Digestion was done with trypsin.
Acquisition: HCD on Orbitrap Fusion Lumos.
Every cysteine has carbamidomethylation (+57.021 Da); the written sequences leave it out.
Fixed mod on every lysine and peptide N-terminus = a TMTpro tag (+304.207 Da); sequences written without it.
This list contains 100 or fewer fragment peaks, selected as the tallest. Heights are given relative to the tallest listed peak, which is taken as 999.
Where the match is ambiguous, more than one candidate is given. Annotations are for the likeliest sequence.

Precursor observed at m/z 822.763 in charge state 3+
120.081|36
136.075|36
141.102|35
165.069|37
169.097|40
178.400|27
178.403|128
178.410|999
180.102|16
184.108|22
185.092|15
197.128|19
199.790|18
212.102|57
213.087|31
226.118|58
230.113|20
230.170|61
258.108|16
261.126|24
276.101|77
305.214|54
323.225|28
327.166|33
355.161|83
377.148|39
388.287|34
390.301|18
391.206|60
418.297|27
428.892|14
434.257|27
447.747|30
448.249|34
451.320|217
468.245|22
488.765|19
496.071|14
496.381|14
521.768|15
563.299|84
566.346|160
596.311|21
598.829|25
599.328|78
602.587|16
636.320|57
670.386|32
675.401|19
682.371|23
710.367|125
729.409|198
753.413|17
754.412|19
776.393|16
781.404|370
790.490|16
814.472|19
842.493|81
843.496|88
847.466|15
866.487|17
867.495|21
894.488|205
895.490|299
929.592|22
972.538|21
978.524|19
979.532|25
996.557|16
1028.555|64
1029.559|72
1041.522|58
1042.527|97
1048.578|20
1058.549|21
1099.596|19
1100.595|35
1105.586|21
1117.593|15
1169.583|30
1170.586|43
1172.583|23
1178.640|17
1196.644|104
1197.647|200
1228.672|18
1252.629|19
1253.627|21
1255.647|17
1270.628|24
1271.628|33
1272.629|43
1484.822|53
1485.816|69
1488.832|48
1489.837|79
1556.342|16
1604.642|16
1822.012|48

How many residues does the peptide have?
A total of 16 residues.

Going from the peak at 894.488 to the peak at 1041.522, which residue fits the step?
For a gap of 147.034, the match is methionine (M) with oxidation, with residue mass 147.035.

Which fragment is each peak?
{"y1": 451.320, "y2": 566.346, "y3": 729.409, "y4": 842.493, "y6": 1028.555, "y7": 1099.596, "y8": 1196.644, "y8++": 598.829, "b1": 434.257, "b2": 563.299, "b3": 710.367, "b4": 781.404, "b5": 894.488, "b6": 1041.522, "b7": 1169.583, "b8": 1270.628, "y8-H2O": 1178.640, "b7-CH4SO": 1105.586, "b8-H2O": 1252.629, "a3": 682.371, "a4": 753.413, "a5": 866.487, "internal-PAG": 226.118, "internal-AGE": 258.108, "internal-QTP": 327.166, "internal-PAGE": 355.161, "internal-M(+15.99)QT": 377.148, "internal-PAGEL": 468.245, "imm(F)": 120.081, "imm(Y)": 136.075, "cleaved tag": 305.214, "y4 13C": 843.496, "y6 13C": 1029.559, "b7 13C": 1170.586, "b8-H2O 13C": 1253.627, "b8 13C": 1271.628, "b8 13C2": 1272.629}

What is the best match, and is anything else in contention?
1. EEFAIM(+15.99)QTPAGELYDK (prob. 99%)

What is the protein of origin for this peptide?
Stalled ribosome sensor GCN1 (GCN1, Q92616), residues 761 to 776.

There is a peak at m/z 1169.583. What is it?
The peak at m/z 1169.583 is assigned to b7, which represents the first 7 residues (EEFAIMQ), charge 1+.

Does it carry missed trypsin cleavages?
Missed sites: 0.

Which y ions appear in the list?
y1, y2, y3, y4, y6, y7 and y8.